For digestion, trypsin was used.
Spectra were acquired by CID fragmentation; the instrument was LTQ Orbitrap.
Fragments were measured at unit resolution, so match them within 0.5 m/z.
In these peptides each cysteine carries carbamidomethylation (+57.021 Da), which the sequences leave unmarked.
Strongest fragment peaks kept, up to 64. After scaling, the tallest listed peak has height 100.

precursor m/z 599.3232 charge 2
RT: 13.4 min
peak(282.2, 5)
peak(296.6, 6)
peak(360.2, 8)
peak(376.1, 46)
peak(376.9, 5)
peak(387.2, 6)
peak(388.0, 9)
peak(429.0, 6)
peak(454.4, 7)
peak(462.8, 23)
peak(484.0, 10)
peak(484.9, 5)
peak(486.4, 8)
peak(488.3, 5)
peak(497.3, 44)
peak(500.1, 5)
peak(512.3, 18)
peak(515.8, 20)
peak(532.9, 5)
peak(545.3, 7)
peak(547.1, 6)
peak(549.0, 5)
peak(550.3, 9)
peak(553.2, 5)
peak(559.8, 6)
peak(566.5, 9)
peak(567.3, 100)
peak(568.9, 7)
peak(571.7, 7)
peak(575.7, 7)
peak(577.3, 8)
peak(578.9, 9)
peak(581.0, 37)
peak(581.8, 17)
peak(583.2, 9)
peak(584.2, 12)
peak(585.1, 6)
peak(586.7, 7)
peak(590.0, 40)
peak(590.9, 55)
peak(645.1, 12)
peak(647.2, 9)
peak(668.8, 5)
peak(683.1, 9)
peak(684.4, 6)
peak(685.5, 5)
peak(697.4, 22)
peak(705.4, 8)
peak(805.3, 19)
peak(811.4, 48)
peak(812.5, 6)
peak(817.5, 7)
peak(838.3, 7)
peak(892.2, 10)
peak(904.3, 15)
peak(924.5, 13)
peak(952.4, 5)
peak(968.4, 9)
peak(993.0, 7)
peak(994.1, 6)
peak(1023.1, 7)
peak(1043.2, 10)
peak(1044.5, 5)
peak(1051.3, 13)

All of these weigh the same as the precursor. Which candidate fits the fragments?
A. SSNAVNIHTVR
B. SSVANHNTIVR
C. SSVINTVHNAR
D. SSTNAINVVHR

Pick C, SSVINTVHNAR.

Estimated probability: 0.99
What each peak is:
y7: 811.4
y4: 497.3
parent-18^2: 590.0
y8^2: 462.8
y6: 697.4
y9^2 or b10^2: 512.3
y8: 924.5
b6-18: 584.2
y3: 360.2
b8: 838.3
b4: 387.2
y7+i: 812.5
b7-17: 684.4
b9: 952.4